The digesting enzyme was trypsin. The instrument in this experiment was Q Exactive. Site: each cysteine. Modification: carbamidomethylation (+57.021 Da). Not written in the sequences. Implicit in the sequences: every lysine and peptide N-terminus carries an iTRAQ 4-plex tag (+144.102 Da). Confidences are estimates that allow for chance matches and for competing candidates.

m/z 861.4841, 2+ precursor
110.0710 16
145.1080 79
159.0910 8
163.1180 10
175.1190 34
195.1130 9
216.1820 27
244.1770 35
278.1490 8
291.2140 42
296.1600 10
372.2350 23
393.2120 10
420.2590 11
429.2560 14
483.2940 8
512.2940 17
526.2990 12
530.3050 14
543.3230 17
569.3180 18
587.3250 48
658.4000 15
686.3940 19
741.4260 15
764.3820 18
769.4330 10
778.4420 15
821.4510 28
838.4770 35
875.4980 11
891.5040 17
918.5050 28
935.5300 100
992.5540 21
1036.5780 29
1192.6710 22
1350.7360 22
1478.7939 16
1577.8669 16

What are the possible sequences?
VQGTGVTPPPTPLGTR
Confidence: 0.99
Other possibilities: none

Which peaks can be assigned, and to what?
y9 935.5300
whole tag 145.1080
b5 587.3250
b1 244.1770
y8 838.4770
y1 175.1190
y10 1036.5780
y8-NH3 821.4510
y9-NH3 918.5050
a1 216.1820
b2 372.2350
y12 1192.6710
y14 1350.7360
b6 686.3940
b5-H2O 569.3180
y5 543.3230
b4-H2O 512.2940
y15 1478.7939
a6 658.4000
y7 741.4260
b4 530.3050
b3 429.2560
y5-NH3 526.2990
internal TPPP 393.2120
b7-H2O 769.4330
internal TPP 296.1600
internal PP 195.1130
internal TPP-H2O 278.1490